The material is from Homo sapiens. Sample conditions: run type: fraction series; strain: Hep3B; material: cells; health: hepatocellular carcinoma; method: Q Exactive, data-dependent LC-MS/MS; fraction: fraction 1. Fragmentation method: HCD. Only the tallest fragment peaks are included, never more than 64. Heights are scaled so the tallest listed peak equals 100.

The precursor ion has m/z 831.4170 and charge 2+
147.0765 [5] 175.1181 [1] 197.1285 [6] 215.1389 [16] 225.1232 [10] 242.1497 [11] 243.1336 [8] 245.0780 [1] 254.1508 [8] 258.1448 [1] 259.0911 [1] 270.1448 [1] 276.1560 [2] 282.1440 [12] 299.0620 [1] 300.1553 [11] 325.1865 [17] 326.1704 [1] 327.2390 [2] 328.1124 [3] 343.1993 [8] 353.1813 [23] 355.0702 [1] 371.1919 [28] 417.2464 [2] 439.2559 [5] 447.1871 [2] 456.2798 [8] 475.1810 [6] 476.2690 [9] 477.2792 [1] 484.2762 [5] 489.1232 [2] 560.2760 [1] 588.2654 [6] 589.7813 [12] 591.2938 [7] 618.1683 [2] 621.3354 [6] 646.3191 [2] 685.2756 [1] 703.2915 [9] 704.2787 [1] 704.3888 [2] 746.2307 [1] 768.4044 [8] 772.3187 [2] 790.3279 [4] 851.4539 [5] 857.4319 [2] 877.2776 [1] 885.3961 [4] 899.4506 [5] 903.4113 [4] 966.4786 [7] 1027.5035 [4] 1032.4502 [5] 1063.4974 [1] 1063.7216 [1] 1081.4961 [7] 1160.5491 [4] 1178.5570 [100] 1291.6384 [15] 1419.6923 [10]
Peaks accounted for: y2 +EK 276.1560; y4 +SL 476.2690; y5 +D 591.2938; y6 +I 704.3888; y7 +F 851.4539; y8 +D 966.4786; y9 +D 1081.4961; y10 +P 1178.5570; y10^2 589.7813; y11 +L 1291.6384; y11^2 646.3191; y13 +GA 1419.6923; b2 +EL 243.1336; b3 +G 300.1553; b4 +A 371.1919; b5 +L 484.2762; y2-H2O 258.1448; y9-H2O 1063.4974; y10-H2O 1160.5491; b2-H2O 225.1232; b3-H2O 282.1440; b4-H2O 353.1813; a2 215.1389; a4 343.1993; a5 456.2798; internal-LGA 242.1497; internal-LPD 326.1704; internal-PDD 328.1124; internal-PDDF 475.1810; internal-PDDFI 588.2654; internal-PDDFID 703.2915
Likeliest peptide: ELGALPDDFIDSLEK (0.99)
Monoisotopic mass: 1660.8196 Da; Share of listed intensity explained: 76%; From protein: Neurolysin, mitochondrial (NLN, Q9BYT8); Residues whose order the peaks leave open: E1-L2, S12-L13, E14-K15